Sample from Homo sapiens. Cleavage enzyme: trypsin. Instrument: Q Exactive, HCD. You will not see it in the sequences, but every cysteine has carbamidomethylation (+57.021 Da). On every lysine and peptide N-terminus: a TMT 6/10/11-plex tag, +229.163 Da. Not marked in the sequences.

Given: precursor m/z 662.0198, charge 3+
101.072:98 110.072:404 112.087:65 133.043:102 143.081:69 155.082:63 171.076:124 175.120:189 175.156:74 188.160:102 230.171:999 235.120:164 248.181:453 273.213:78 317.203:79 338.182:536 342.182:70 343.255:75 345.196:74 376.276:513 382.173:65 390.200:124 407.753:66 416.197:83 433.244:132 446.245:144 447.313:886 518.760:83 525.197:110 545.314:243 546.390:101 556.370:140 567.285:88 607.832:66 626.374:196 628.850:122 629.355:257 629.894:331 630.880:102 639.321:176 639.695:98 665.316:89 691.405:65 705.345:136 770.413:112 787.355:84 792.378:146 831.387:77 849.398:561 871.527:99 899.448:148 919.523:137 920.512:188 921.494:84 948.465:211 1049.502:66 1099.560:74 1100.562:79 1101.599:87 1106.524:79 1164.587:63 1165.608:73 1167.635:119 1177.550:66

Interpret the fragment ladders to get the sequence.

The precursor at m/z 662.0198 with charge 3+ has a neutral mass of 1983.038 Da.

b ladder (N-terminus first), start = proton (1.007):
b1 345.196: +344.189 = D with the terminal +229.16
b2 446.245: +101.049 = T
b3 545.314: +99.069 = V
b4 705.345: +160.031 = C(+57.02)
b5 792.378: +87.033 = S
b6 849.398: +57.020 = G
b7 948.465: +99.067 = V
b8 1049.502: +101.037 = T
b9 1106.524: +57.022 = G
Step from the final b ion to the whole peptide (MH+ - H2O): 859.51 = a stretch that the mass alone does not identify

Reading, N- to C-terminus: DTVCSGVTG<859.51> (unresolved stretches are given as masses).

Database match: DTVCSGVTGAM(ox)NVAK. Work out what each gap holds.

AM(ox)NVAK(tmt) accounts for the 859.51 gap (calc. 859.479).
Its calculated mass is 1983.017 Da, and the precursor gives 1983.038.

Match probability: 90%
Labelled peaks: {"cleaved tag": 230.171, "y2": 447.313, "b6": 849.398, "y1": 376.276, "b3": 545.314, "b7": 948.465, "b5": 792.378, "b2": 446.245, "b4": 705.345, "C(cam) immonium": 133.043, "b9": 1106.524, "a1": 317.203, "b6-H2O": 831.387, "b1": 345.196, "b8": 1049.502}